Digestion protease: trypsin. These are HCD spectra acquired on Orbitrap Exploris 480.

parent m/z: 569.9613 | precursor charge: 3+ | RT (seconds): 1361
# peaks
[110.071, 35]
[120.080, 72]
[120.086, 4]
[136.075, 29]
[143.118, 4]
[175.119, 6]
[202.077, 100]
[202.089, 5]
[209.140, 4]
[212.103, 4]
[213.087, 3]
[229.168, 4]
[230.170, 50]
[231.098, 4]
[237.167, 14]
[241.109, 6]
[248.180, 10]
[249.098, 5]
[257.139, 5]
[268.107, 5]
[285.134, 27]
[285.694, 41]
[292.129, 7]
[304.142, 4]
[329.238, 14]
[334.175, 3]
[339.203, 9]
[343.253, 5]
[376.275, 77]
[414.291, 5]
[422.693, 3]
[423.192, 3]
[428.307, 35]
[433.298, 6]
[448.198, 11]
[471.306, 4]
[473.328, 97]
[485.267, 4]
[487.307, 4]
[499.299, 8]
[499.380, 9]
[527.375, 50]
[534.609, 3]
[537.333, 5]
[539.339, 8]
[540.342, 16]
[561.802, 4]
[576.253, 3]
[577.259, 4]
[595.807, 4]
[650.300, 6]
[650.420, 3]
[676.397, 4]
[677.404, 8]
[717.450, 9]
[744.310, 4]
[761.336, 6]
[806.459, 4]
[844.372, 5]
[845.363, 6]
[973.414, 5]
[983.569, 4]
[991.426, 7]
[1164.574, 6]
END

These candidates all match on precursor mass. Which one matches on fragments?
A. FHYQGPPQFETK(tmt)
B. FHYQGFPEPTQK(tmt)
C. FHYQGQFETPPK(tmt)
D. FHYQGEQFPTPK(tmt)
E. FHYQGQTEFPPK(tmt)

E = FHYQGQTEFPPK(tmt). Ion types: b and y; matched: 4 for A, 4 for B, 8 for C, 6 for D and 10 for E.

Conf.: 0.99
Fragment annotation: 110.07: immonium H, 120.08: immonium F, 136.08: immonium Y, 213.09: internal TE-H2O, 230.17: whole tag, 231.10: internal TE, 237.17: y2^2, 257.14: a2, 285.13: b2, 285.69: y3^2, 292.13: internal YQ, 376.28: y1, 422.69: b7-H2O^2, 423.19: b7-H2O^2 13C, 448.20: b3, 473.33: y2, 576.25: b4, 717.45: y4, 744.31: b6-NH3, 761.34: b6, 844.37: b7-H2O, 845.36: b7-NH3, 973.41: b8-H2O, 991.43: b8